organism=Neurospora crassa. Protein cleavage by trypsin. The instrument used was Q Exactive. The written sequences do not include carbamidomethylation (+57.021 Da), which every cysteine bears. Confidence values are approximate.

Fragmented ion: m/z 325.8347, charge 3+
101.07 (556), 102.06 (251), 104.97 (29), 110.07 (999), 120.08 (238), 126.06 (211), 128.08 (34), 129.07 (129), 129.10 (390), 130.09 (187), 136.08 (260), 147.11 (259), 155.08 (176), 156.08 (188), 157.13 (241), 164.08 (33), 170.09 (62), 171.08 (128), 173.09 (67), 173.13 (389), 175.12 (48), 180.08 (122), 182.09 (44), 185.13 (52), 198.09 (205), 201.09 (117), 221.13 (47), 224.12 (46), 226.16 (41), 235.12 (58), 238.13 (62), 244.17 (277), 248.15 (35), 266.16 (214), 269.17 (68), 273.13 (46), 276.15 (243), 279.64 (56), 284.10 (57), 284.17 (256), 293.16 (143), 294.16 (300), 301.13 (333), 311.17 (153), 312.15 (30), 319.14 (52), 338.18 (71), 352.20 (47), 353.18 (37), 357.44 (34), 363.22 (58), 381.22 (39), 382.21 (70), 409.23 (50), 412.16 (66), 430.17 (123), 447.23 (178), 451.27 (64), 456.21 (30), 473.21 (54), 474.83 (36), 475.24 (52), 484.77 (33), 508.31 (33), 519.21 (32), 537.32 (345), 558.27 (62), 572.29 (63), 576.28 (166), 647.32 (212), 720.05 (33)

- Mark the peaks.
    101.07 a1
  102.06 immonium E
  110.07 immonium H
  129.10 y1-H2O
  130.09 y1-NH3
  136.08 immonium Y
  147.11 y1
  198.09 b2-H2O
  224.12 y3++
  266.16 y2-H2O
  279.64 y4-H2O++
  284.17 y2
  311.17 b3-H2O
  382.21 b4-H2O
  412.16 int(EYH-H2O)
  430.17 int(EYH)
  447.23 y3
  558.27 y4-H2O
  576.28 y4
  647.32 y5

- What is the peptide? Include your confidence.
  - QSLAEYHK | 0.99

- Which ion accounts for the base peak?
  The ion observed at m/z 110.07 is immonium H. It represents the immonium ion of histidine.

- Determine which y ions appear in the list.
  y1, y2, y3, y4 and y5.

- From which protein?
  Rho GDP-dissociation inhibitor (rdi-1, Q7RVX7), residues 24 to 31.